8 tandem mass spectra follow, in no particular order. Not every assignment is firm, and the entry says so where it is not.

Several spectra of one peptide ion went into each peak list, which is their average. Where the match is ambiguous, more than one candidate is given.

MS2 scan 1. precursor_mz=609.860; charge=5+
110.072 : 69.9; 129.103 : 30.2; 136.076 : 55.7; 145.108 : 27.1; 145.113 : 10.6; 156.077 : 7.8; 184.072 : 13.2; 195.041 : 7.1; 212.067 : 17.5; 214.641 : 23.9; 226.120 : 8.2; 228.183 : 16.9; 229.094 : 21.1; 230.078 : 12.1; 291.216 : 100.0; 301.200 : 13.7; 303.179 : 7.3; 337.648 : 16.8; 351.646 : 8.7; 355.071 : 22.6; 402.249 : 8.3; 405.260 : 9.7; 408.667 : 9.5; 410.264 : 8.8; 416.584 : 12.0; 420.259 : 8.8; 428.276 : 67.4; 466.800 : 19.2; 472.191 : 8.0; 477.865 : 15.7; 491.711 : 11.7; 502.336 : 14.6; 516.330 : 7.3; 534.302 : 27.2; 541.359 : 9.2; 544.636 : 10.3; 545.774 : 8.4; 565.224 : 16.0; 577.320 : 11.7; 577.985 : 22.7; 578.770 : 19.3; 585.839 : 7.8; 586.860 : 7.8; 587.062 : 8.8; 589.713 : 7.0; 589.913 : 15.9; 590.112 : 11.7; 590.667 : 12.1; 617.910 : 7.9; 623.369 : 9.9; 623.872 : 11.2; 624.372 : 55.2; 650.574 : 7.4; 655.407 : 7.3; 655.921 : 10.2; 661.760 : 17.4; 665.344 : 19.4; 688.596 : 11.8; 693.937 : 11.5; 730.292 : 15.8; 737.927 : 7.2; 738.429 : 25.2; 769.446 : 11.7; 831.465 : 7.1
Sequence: [+144.1021]-MC[+57.0215]EHNGHQS[+79.9663]DHYNDNNVNNIHK[+144.1021] (prob. 98%)
Modified residues: an iTRAQ 4-plex tag on the N-terminus, carbamidomethylation on C2, phosphorylation on S9 and an iTRAQ 4-plex tag on K22
Formula: C115[13C]6H182N41[15N]2O44PS2
Explained intensity: 41%
Cleavages seen: 9 of 21
Peak labels: 110.072 (Imm-H), 136.076 (Imm-Y), 145.108 (intact tag), 214.641 (y2 2+), 291.216 (y1), 351.646 (b4 2+), 408.667 (b5 2+), 410.264 (y2-H2O), 428.276 (y2), 541.359 (y3), 565.224 (b3), 650.574 (b14 3+), 655.407 (y4), 661.760 (b10-H3PO4 2+), 730.292 (b11-H3PO4 2+), 769.446 (y5)

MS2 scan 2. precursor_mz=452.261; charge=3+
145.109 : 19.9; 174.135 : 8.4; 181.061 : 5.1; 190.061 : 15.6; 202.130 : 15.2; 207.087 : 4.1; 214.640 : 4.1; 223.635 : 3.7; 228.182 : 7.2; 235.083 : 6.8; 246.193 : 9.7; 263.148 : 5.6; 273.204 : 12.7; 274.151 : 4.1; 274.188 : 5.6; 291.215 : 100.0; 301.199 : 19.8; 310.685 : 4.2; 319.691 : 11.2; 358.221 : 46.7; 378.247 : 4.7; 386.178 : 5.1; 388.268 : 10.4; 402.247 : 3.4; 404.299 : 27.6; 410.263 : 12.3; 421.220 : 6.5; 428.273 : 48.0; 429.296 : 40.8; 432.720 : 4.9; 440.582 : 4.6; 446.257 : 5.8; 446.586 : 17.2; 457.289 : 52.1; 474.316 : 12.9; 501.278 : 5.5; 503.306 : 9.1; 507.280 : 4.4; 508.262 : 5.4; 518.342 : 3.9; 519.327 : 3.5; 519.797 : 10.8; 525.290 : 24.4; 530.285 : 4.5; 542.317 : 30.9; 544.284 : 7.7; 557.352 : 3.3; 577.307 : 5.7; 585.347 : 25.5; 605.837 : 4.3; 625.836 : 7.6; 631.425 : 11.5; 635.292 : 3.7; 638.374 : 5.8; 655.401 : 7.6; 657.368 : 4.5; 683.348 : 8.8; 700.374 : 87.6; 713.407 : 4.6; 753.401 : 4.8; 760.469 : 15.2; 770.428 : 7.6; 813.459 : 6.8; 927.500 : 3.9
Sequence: [+144.1021]-GVGVQDLNHK[+144.1021] (prob. 99%)
Modified residues: an iTRAQ 4-plex tag on the N-terminus and an iTRAQ 4-plex tag on K10
Formula: C53[13C]6H99N17[15N]2O17
Explained intensity: 72%
Cleavages seen: 9 of 9
Peak labels: 145.109 (intact tag), 174.135 (a1), 202.130 (b1), 214.640 (y2 2+), 263.148 (y3-NH3 2+), 273.204 (a2), 274.188 (y1-NH3), 291.215 (y1), 301.199 (b2), 319.691 (y4-NH3 2+), 358.221 (b3), 410.263 (y2-H2O), 428.273 (y2), 429.296 (a4), 446.257 (prec-H2O 3+), 446.586 (prec-NH3 3+), 457.289 (b4), 525.290 (y3-NH3), 542.317 (y3), 557.352 (a5), 585.347 (b5), 638.374 (y4-NH3), 655.401 (y4), 683.348 (b6-NH3), 700.374 (b6), 753.401 (y5-NH3), 770.428 (y5), 813.459 (b7), 927.500 (b8)

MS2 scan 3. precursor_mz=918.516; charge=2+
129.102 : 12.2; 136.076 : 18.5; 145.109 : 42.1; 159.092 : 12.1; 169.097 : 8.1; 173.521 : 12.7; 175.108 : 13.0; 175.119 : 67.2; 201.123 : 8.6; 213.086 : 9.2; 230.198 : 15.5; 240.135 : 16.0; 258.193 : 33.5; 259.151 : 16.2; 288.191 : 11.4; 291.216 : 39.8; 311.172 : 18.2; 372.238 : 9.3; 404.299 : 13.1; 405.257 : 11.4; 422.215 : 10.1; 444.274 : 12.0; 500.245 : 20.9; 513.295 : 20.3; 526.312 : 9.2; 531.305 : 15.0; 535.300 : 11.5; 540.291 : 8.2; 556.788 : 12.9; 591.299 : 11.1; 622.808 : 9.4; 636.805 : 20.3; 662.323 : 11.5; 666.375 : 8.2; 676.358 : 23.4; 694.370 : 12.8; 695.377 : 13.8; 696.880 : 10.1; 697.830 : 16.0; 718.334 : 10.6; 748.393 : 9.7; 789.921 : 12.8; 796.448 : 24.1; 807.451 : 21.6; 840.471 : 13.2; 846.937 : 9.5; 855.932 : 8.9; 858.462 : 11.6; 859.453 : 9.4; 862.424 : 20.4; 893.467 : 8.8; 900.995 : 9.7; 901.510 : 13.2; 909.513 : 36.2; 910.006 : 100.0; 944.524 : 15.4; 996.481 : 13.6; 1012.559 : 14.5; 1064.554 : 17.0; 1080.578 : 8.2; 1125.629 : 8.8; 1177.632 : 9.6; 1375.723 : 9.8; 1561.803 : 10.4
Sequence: [+144.1021]-LWSYLQELLQSRR (prob. 99%)
Modified residues: an iTRAQ 4-plex tag on the N-terminus
Formula: C81[13C]3H134N23[15N]O22
Explained intensity: 51%
Cleavages seen: 9 of 12
Peak labels: 136.076 (Imm-Y), 145.109 (intact tag), 159.092 (Imm-W), 175.119 (y1), 230.198 (a1), 258.193 (b1), 444.274 (b2), 513.295 (b3-H2O), 531.305 (b3), 666.375 (a4), 676.358 (b4-H2O), 694.370 (b4), 696.880 (y11 2+), 789.921 (y12 2+), 807.451 (b5), 901.510 (y7), 909.513 (prec-H2O 2+), 910.006 (prec-NH3 2+), 1012.559 (y8-NH3), 1064.554 (b7), 1125.629 (y9-NH3), 1177.632 (b8), 1375.723 (y11-NH3), 1561.803 (y12-NH3)

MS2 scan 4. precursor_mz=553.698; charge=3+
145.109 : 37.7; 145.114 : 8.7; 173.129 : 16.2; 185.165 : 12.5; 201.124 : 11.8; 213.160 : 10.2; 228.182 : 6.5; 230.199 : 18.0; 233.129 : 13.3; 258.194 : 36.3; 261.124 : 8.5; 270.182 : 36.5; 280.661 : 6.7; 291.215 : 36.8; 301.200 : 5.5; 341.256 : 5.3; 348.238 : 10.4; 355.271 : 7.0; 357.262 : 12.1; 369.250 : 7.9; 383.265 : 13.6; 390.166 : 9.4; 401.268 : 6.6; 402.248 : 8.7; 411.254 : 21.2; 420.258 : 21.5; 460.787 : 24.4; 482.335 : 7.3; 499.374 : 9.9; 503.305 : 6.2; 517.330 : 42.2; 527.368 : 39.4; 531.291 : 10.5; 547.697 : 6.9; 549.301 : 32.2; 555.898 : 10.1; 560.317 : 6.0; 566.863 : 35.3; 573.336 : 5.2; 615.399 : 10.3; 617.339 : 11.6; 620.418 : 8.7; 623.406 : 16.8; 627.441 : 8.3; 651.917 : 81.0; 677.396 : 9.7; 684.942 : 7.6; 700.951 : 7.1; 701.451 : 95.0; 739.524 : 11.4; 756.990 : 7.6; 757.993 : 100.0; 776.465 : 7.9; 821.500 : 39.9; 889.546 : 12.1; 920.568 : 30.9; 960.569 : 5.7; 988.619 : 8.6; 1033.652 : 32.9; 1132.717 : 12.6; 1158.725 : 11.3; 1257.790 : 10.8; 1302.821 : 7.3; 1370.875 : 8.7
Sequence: [+144.1021]-LVGLVLVK[+144.1021]EEK[+144.1021] (prob. 99%)
Modified residues: an iTRAQ 4-plex tag on the N-terminus, an iTRAQ 4-plex tag on K8 and an iTRAQ 4-plex tag on K11
Formula: C69[13C]9H139N16[15N]3O19
Explained intensity: 70%
Cleavages seen: 10 of 10
Organism: Plasmodium falciparum
Peak labels: 145.109 (intact tag), 185.165 (LV-CO internal), 213.160 (LV internal), 230.199 (a1), 258.194 (b1), 270.182 (VGL internal), 291.215 (y1), 357.262 (b2), 369.250 (VGLV internal), 383.265 (GLVL internal), 402.248 (y2-H2O), 411.254 (y4 2+), 420.258 (y2), 460.787 (y5 2+), 499.374 (a4), 517.330 (y6 2+), 527.368 (b4), 531.291 (y3-H2O), 547.697 (prec-H2O 3+), 549.301 (y3), 555.898 (b8 2+), 566.863 (y7 2+), 620.418 (b9 2+), 623.406 (y8 2+), 651.917 (y9 2+), 684.942 (b10 2+), 701.451 (y10 2+), 739.524 (b6), 821.500 (y4), 920.568 (y5), 1033.652 (y6), 1132.717 (y7), 1302.821 (y9)

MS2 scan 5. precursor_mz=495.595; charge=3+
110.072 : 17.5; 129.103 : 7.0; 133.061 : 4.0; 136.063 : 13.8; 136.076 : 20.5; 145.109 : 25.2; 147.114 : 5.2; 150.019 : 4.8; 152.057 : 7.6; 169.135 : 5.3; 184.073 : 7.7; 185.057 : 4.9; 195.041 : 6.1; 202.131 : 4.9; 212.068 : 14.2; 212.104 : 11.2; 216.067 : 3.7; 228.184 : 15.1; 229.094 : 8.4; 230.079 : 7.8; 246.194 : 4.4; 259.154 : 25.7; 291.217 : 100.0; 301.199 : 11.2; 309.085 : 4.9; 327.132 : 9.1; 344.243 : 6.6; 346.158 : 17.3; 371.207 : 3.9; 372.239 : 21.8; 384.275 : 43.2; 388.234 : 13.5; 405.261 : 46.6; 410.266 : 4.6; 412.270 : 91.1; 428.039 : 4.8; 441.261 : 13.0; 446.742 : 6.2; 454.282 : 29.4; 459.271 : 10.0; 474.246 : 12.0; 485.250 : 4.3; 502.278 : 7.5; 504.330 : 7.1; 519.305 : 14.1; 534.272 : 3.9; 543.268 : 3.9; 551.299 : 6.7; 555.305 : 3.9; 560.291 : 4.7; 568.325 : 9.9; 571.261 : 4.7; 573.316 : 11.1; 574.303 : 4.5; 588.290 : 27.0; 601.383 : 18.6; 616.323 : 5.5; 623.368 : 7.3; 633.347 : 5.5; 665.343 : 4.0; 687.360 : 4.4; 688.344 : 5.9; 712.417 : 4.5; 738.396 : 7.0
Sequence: [+144.1021]-GPLPNDNNNNK[+144.1021] (prob. 99%)
Modified residues: an iTRAQ 4-plex tag on the N-terminus and an iTRAQ 4-plex tag on K11
Formula: C56[13C]6H101N19[15N]2O21
Explained intensity: 48%
Cleavages seen: 8 of 10
Peak labels: 145.109 (intact tag), 202.131 (b1), 212.104 (PN internal), 229.094 (NN internal), 230.079 (ND internal), 291.217 (y1), 327.132 (PND internal), 384.275 (a3), 388.234 (y2-NH3), 405.261 (y2), 412.270 (b3), 502.278 (y3-NH3), 519.305 (y3), 616.323 (y4-NH3), 623.368 (b5), 633.347 (y4), 738.396 (b6)

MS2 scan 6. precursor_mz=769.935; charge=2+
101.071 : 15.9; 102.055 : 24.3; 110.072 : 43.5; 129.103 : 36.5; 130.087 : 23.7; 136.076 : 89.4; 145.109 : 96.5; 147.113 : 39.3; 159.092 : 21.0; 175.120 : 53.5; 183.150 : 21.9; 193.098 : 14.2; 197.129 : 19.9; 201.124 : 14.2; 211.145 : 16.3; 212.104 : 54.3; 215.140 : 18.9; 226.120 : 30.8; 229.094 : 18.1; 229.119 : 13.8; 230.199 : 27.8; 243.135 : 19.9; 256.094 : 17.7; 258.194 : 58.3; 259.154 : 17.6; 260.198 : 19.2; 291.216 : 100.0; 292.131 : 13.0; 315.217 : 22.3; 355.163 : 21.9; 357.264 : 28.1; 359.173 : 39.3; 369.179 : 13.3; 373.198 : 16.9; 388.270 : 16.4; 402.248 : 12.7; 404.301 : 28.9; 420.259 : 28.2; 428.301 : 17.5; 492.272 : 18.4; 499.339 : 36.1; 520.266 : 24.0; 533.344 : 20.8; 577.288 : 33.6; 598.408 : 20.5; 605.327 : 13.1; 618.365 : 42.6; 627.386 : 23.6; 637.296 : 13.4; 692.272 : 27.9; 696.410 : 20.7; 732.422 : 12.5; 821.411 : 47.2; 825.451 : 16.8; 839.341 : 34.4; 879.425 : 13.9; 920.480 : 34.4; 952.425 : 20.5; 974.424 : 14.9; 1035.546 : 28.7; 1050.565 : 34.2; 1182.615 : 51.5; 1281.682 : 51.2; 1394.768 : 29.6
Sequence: [+144.1021]-IVFNNLC[+57.0215]FIVR (prob. 99%)
Modified residues: an iTRAQ 4-plex tag on the N-terminus and carbamidomethylation on C7
Formula: C69[13C]3H115N18[15N]O16S
Explained intensity: 22%
Cleavages seen: 5 of 10
Peak labels: 145.109 (intact tag), 175.120 (y1), 230.199 (a1), 258.194 (b1), 357.264 (b2), 732.422 (b5), 1035.546 (y8), 1182.615 (y9), 1281.682 (y10)

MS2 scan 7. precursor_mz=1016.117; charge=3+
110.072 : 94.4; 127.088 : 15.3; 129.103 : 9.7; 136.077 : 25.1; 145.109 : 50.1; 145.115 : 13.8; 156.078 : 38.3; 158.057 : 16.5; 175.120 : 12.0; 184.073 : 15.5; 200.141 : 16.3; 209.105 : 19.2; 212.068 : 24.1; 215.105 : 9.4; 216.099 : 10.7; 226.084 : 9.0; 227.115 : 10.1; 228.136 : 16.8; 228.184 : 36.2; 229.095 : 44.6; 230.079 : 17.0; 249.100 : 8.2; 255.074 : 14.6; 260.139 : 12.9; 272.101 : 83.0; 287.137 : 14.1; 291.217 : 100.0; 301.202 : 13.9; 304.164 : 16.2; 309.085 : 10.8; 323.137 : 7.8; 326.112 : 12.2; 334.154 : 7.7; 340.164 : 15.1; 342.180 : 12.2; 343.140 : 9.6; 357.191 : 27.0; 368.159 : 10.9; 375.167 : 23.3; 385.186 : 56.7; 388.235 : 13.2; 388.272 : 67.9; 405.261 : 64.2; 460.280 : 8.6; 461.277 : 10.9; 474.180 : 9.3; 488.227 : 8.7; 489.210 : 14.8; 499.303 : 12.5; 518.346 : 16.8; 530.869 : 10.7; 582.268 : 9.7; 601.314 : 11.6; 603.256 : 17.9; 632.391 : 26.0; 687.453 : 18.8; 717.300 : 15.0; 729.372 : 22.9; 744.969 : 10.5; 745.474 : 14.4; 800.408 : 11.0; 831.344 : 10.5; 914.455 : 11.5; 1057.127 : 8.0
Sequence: [+144.1021]-INNNEANY[+79.9663]NNSEEDNNNNININK[+144.1021] (prob. 75%); else [+144.1021]-INNNEANYNNS[+79.9663]EEDNNNNININK[+144.1021] (prob. 15%)
Positional isomers that this scan does not fully resolve.
Peak labels, assuming the first: 136.077 (Imm-Y), 145.109 (intact tag), 291.217 (y1), 342.180 (NNI internal), 343.140 (NNN internal), 388.235 (y2-NH3), 405.261 (y2), 518.346 (y3), 632.391 (y4), 729.372 (b5), 745.474 (y5), 800.408 (b6), 914.455 (b7)

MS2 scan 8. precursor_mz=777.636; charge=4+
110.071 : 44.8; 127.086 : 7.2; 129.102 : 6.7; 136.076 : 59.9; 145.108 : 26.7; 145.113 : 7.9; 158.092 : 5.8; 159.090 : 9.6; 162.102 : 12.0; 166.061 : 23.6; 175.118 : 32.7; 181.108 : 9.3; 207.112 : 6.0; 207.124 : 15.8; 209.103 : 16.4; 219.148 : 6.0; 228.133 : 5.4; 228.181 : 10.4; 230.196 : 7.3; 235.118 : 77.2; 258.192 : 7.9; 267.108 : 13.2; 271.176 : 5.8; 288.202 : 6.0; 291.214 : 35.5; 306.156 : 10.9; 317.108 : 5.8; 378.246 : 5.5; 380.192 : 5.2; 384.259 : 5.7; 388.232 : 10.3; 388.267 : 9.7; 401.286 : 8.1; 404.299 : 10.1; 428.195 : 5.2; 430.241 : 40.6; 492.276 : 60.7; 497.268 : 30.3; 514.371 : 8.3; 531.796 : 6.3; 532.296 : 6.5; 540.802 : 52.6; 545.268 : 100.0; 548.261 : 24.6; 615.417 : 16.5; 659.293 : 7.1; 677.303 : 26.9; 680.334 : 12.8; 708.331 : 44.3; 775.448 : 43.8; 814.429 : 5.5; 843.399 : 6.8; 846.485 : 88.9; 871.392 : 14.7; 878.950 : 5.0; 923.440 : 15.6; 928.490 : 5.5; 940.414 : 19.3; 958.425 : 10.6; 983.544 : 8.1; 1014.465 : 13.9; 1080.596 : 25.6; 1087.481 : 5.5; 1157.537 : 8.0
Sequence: [+144.1021]-IGDDYYSFFVEC[+57.0215]K[+144.1021]DPHAC[+57.0215]TILLR (prob. 99%)
Modified residues: an iTRAQ 4-plex tag on the N-terminus, carbamidomethylation on C12, an iTRAQ 4-plex tag on K13 and carbamidomethylation on C18
Formula: C135[13C]6H211N33[15N]2O40S2
Explained intensity: 80%
Cleavages seen: 18 of 22
Peak labels: 110.071 (Imm-H), 136.076 (Imm-Y), 145.108 (intact tag), 158.092 (y1-NH3), 175.118 (y1), 181.108 (HA-CO internal), 207.124 (PH-CO internal), 209.103 (HA internal), 230.196 (a1), 235.118 (PH internal), 258.192 (b1), 271.176 (y2-NH3), 288.202 (y2), 306.156 (PHA internal), 384.259 (y3-NH3), 388.232 (y6 2+), 401.286 (y3), 430.241 (b3), 492.276 (y8 2+), 514.371 (y4), 531.796 (y9-H2O 2+), 532.296 (y9-H2O 2+ iso1), 540.802 (y9 2+), 545.268 (b4), 548.261 (C[+57.0215]K[+144.1021]D internal), 615.417 (y5), 677.303 (EC[+57.0215]K[+144.1021]D internal), 680.334 (a5), 708.331 (b5), 775.448 (y6), 814.429 (y12 2+), 843.399 (a6), 846.485 (y7), 871.392 (b6), 878.950 (y13 2+), 928.490 (y14 2+), 940.414 (b7-H2O), 958.425 (b7), 983.544 (y8), 1014.465 (b14 2+), 1080.596 (y9), 1087.481 (b8-H2O)

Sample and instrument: Source species: Plasmodium falciparum. MS2 fragmentation method: HCD.